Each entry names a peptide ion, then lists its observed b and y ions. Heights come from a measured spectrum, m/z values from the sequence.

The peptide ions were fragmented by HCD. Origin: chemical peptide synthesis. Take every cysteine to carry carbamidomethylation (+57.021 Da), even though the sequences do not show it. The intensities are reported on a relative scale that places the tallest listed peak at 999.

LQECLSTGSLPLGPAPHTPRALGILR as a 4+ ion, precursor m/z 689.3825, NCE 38
175.119	299	y1
242.150	191	b2
371.193	67	b3
378.568	15	y10+++
410.919	49	y11+++
448.295	16	y8++
458.309	21	y4
466.949	34	y13+++
485.956	55	y14+++
498.819	20	y9++
531.223	69	b4
556.002	73	y16+++
567.349	33	y10++
615.875	315	y11++
642.430	24	y6
644.307	42	b5
651.394	79	y12++
699.920	567	y13++
728.431	999	y14++
731.339	21	b6
784.973	343	y15++
833.499	959	y16++
890.041	35	y17++
933.557	22	y18++
962.068	47	y19++
1012.592	39	y20++
1056.108	29	y21++

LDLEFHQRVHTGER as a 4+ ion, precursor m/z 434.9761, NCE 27
175.119	36	y1
229.118	156	b2
231.619	4	y4++
300.148	11	y5++
304.162	1	y2
342.202	4	b3
349.683	4	y6++
361.183	21	y3
373.864	62	y9+++
422.887	172	y10+++
427.733	42	y7++
462.231	48	y4
465.901	137	y11+++
491.762	182	y8++
503.595	585	y12+++
521.595	3	b13+++
541.938	999	y13+++
560.292	227	y9++
599.290	25	y5
633.826	280	y10++
698.347	247	y11++
698.358	247	y6
754.889	2	y12++

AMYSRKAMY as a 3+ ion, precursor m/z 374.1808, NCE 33
182.081	712	y1
203.085	89	b2
313.122	109	y2
369.192	248	b6++
378.197	198	y6++
459.729	431	y7++
512.254	66	y4
525.249	117	y8++
668.355	86	y5
737.376	733	b6
755.387	999	y6
918.450	458	y7

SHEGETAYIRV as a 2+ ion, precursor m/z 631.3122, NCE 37
225.098	999	b2
274.187	37	y2
354.141	192	b3
387.271	23	y3
411.162	29	b4
540.205	17	b5
550.335	40	y4
572.773	14	b10++
587.796	68	y10++
621.372	58	y5
712.290	20	b7
722.420	164	y6
851.462	51	y7
875.353	9	b8
908.484	554	y8
1037.526	670	y9

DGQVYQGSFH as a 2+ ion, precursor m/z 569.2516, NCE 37
156.077	999	y1
173.056	310	b2
301.114	641	b3
303.145	297	y2
369.664	5	y6++
390.177	114	y3
400.183	71	b4
447.199	394	y4
575.257	80	y5
738.321	369	y6
837.389	130	y7

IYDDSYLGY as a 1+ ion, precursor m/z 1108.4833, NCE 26
182.081	17	y1
239.103	26	y2
277.155	214	b2
352.187	94	y3
392.182	104	b3
507.209	257	b4
515.250	102	y4
594.241	741	b5
602.282	61	y5
717.309	19	y6
757.304	999	b6
832.336	18	y7
870.388	374	b7
927.409	170	b8
995.399	21	y8

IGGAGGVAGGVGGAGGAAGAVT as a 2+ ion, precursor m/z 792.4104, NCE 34
120.066	147	y1
171.113	199	b2
219.134	607	y2
228.134	369	b3
299.171	330	b4
356.193	495	b5
413.214	202	b6
418.230	54	y5
512.283	477	b7
583.320	381	b8
640.341	151	b9
674.347	50	y9
697.363	203	b10
796.431	456	b11
853.453	188	b12
910.474	612	b13
981.511	298	b14
1038.533	154	b15
1095.554	999	b16
1166.591	301	b17
1294.650	84	b19

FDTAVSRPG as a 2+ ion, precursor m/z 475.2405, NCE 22
173.092	245	y2
258.150	17	y5++
263.103	688	b2
293.669	30	y6++
329.193	97	y3
344.193	244	y7++
364.150	281	b3
416.225	833	y4
435.187	149	b4
515.294	999	y5
534.256	135	b5
586.331	627	y6
621.288	17	b6
687.378	989	y7
777.389	155	b7
802.405	248	y8

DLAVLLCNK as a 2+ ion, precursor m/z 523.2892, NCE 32
147.113	43	y1
229.118	910	b2
261.156	191	y2
300.155	690	b3
324.181	31	y5++
373.715	11	y6++
399.224	160	b4
421.186	473	y3
512.308	48	b5
534.270	522	y4
647.354	999	y5
746.423	588	y6
785.423	10	b7
817.460	843	y7
930.544	13	y8

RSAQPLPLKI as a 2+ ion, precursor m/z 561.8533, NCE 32
132.102	14	y1
260.197	353	y2
270.648	222	b5++
315.178	12	b3
327.190	149	b6++
373.281	19	y3
375.716	69	b7++
432.259	8	b8++
443.236	330	b4
470.334	186	y4
496.306	8	b9++
540.289	27	b5
583.418	7	y5
653.373	999	b6
680.471	22	y6
750.426	24	b7
863.510	713	b8
966.598	5	y9
991.605	30	b9